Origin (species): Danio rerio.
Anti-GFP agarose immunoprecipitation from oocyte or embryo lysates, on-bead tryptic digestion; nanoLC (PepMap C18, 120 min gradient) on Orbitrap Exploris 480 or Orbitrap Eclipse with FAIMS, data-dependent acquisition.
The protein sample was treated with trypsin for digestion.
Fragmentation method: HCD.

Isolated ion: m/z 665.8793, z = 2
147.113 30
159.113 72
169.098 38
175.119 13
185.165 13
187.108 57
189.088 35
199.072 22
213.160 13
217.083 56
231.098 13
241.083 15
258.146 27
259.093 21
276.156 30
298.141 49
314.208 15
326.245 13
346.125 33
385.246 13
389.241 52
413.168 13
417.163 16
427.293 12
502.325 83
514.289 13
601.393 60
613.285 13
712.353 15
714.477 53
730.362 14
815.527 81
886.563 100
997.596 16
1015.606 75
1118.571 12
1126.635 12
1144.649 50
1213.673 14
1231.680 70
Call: VSEEATLVLLEK
Conf.: 99%
Not ruled out: -
Modifications: none
Molecular formula: C59H103N13O21
Monoisotopic mass: 1329.7391 Da
Bonds covered: 11 of 11
Residues the ladder does not order: none
What each peak is: 147.11: y1, 159.11: a2, 169.10: b2-H2O, 185.17: int LV-CO, 187.11: b2, 189.09: int SE-CO, 199.07: int SE-H2O, 213.16: int LV, 217.08: int SE, 231.10: int EE-CO, 241.08: int EE-H2O, 258.15: y2-H2O, 259.09: int EE, 276.16: y2, 298.14: b3-H2O, 314.21: int TLV, 326.25: int LVL, 346.13: int SEE, 385.25: int ATLV, 389.24: y3, 417.16: int SEEA, 427.29: int TLVL, 502.33: y4, 601.39: y5, 712.35: b7-H2O, 714.48: y6, 730.36: b7, 815.53: y7, 886.56: y8, 997.60: y9-H2O, 1015.61: y9, 1126.64: y10-H2O, 1144.65: y10, 1213.67: y11-H2O, 1231.68: y11